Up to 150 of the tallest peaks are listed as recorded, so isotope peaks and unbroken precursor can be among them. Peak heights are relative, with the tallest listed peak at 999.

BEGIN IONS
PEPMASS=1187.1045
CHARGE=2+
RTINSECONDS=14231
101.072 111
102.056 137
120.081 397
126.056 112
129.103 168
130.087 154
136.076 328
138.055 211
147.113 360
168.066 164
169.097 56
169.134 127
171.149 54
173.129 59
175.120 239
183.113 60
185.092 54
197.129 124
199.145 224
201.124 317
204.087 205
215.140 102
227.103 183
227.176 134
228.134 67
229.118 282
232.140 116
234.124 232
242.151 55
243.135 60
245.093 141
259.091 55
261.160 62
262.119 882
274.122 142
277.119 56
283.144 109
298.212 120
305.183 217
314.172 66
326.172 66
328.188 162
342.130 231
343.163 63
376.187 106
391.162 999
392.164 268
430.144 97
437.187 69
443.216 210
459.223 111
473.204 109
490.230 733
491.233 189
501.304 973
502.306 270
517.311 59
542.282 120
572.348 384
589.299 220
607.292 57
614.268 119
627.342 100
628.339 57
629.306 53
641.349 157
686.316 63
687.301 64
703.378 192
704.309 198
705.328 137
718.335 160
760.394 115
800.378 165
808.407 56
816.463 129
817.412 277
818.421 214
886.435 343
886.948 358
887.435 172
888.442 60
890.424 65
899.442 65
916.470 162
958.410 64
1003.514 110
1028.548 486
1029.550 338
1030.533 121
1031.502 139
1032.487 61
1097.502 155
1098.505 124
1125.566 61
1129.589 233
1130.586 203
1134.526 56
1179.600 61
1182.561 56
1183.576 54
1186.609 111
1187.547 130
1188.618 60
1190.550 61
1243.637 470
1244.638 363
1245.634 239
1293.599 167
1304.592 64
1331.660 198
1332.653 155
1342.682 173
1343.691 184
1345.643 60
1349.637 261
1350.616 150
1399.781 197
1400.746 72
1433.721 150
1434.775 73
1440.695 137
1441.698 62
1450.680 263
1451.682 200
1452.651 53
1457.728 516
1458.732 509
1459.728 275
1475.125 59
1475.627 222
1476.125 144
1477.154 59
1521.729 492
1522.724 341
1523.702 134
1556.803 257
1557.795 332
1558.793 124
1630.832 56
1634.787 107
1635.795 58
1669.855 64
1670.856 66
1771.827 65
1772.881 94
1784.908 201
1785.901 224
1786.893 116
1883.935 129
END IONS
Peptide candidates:
  NFEVVDLVDVNTPDLMAPVSAK	99%
Theoretical neutral mass: 2372.1934 Da
Intensity explained: 57%
Cleavages seen: 16 of 21
Organism: Homo sapiens
Neutral mass: 2372.194 Da
Order not fixed by the main ion series: N1-F2, D6-L7, P13-D14, P18-V19, S20-A21
Peak assignments: 102.056 Imm-E | 120.081 Imm-F | 129.103 y1-H2O | 130.087 y1-NH3 | 147.113 y1 | 169.097 AP internal | 169.134 PV-CO internal | 171.149 VV-CO internal | 197.129 PV internal | 199.145 VV internal | 201.124 y2-NH3 | 229.118 EV internal | 234.124 a2 | 245.093 b2-NH3 | 262.119 b2 | 277.119 FE internal | 305.183 y3 | 314.172 VVD internal | 326.172 PDL internal | 328.188 EVV internal | 376.187 FEV internal | 391.162 b3 | 392.164 b3 iso1 | 443.216 EVVD internal | 473.204 b4-NH3 | 490.230 b4 | 491.233 b4 iso1 | 501.304 y5 | 502.306 y5 iso1 | 572.348 y6 | 589.299 b5 | 686.316 b6-H2O | 687.301 b6-NH3 | 703.378 y7 | 800.378 b7-NH3 | 816.463 y8 | 817.412 b7 | 818.421 b7 iso1 | 899.442 b8-NH3 | 916.470 b8 | 1003.514 a9 | 1028.548 y10 | 1029.550 y10 iso1 | 1031.502 b9 | 1129.589 y11 | 1130.586 y11 iso1 | 1243.637 y12 | 1244.638 y12 iso1 | 1245.634 y12 iso2 | 1440.695 y14-NH3 | 1441.698 y14-NH3 iso1 | 1457.728 y14 | 1458.732 y14 iso1 | 1459.728 y14 iso2 | 1556.803 y15 | 1557.795 y15 iso1 | 1558.793 y15 iso2 | 1784.908 y17 | 1785.901 y17 iso1 | 1786.893 y17 iso2

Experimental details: The sample originates from Homo sapiens. Sample conditions: material: cells; extract: HLA class I bound peptides (immunoprecipitation); fraction: SCX fraction 1. Fragmented using HCD.